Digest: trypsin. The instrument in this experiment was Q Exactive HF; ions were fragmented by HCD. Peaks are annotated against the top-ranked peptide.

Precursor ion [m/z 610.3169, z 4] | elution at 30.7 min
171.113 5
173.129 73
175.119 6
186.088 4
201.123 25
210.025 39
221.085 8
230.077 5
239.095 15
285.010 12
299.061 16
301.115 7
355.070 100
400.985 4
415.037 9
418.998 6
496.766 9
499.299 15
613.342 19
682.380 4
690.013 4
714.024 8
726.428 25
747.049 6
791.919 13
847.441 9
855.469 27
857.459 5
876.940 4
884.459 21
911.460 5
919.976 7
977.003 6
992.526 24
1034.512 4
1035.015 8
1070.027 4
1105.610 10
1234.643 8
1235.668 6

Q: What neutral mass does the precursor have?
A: (m/z − 1.00728) × 4 = 2437.238 Da.

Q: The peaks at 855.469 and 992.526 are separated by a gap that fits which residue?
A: The two peaks differ by 137.057; this matches histidine (H), residue mass 137.059.

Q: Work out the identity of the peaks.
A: {"y1 +R": 175.119, "y4 +PNL": 499.299, "y5 +N": 613.342, "y6 +I": 726.428, "y7 +E": 855.469, "y8 +H": 992.526, "y8++": 496.766, "y9 +I": 1105.610, "y10 +E": 1234.643, "y13++ +GYK": 791.919, "y15++ +GQ": 884.459, "y16++ +A": 919.976, "y17++ +N": 977.003, "y18++ +D": 1034.512, "y18+++": 690.013, "y19++ +A": 1070.027, "b2 +TV": 201.123, "y14-NH3++": 847.441, "y16-NH3++": 911.460, "a2": 173.129, "internal VA": 171.113, "internal NA": 186.088, "internal DN": 230.077, "internal ADN": 301.115, "y18++ M+1": 1035.015}

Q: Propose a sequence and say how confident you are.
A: TVVADNAGQGYKEIHEINPNLR (confidence 0.99)

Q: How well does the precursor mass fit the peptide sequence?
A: Calculated m/z: 610.3160; error: +1.4 ppm.

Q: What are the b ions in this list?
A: b2.

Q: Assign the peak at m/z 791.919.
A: The signal at m/z 791.919 corresponds to y13++, namely the last 13 residues (GYKEIHEINPNLR), charge 2+.